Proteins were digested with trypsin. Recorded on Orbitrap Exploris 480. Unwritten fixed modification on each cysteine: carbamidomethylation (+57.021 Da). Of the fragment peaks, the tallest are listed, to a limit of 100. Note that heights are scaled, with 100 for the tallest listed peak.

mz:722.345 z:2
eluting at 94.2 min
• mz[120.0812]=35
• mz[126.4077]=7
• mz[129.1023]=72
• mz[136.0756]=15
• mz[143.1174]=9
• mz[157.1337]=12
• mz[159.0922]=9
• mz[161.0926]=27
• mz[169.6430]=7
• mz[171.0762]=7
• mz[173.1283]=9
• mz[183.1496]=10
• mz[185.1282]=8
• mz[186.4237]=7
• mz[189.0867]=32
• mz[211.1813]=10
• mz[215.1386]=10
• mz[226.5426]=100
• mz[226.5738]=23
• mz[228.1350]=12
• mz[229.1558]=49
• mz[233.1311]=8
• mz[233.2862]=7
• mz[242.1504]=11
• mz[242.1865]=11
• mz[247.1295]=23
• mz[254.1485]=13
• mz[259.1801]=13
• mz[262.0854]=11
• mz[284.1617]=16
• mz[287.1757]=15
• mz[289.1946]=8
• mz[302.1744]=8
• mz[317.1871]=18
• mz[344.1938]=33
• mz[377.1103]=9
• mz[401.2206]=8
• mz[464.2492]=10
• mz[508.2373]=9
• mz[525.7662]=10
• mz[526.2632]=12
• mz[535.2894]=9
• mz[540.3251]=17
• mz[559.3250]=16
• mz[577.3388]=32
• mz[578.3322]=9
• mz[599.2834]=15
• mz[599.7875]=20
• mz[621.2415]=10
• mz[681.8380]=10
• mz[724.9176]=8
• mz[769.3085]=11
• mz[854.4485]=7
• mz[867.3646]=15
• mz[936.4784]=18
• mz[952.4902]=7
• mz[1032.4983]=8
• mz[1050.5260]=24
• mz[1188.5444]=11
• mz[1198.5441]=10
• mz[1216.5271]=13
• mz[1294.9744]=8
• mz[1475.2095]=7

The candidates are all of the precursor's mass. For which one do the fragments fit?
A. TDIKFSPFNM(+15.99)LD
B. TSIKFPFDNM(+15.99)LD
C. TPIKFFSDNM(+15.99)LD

B; TSIKFPFDNM(+15.99)LD.

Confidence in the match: 99%
Annotated peaks: 247.1295 [y(2)]; 867.3646 [y(7)]; 189.0867 [b(2)]; 302.1744 [b(3)]; 577.3388 [b(5)]; 936.4784 [b(8)]; 1050.5260 [b(9)]; 525.7662 [b(9)^2]; 599.2834 [b(10)^2]; 171.0762 [b(2)-H2O]; 284.1617 [b(3)-H2O]; 559.3250 [b(5)-H2O]; 161.0926 [a(2)]; 377.1103 [internal DNM(+15.99)]; 120.0812 [imm(F)]; 526.2632 [b(9)^2 iso1]; 599.7875 [b(10)^2 iso1]